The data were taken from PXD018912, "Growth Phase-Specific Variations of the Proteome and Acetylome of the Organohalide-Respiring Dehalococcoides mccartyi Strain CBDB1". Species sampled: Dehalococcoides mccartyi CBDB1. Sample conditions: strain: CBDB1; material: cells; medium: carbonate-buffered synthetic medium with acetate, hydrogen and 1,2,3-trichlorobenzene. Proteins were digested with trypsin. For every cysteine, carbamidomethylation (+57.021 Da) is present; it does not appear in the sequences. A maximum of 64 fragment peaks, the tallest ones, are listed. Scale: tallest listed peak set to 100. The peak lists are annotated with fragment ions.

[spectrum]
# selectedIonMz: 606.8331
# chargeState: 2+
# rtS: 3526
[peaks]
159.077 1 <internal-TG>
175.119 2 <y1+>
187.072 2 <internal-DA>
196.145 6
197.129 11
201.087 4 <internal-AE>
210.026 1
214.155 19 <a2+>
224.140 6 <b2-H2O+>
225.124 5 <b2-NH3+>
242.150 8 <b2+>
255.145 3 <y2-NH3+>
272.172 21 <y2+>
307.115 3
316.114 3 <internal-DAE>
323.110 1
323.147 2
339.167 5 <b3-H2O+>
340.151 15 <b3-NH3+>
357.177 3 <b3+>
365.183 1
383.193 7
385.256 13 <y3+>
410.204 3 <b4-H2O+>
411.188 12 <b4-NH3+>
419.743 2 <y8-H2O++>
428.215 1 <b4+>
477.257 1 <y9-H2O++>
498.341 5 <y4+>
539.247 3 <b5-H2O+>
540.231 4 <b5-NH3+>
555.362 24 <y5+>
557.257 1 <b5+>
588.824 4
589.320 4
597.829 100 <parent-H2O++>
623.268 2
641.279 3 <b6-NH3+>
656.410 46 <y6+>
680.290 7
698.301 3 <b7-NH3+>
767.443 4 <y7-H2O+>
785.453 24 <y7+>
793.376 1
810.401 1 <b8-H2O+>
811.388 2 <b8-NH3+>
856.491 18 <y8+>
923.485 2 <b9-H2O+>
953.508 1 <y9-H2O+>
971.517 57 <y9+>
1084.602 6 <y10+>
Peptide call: QLDAETGLLPR 0.50; alternatively QLDAETGILPR 0.50
Measured neutral mass: 1211.652 Da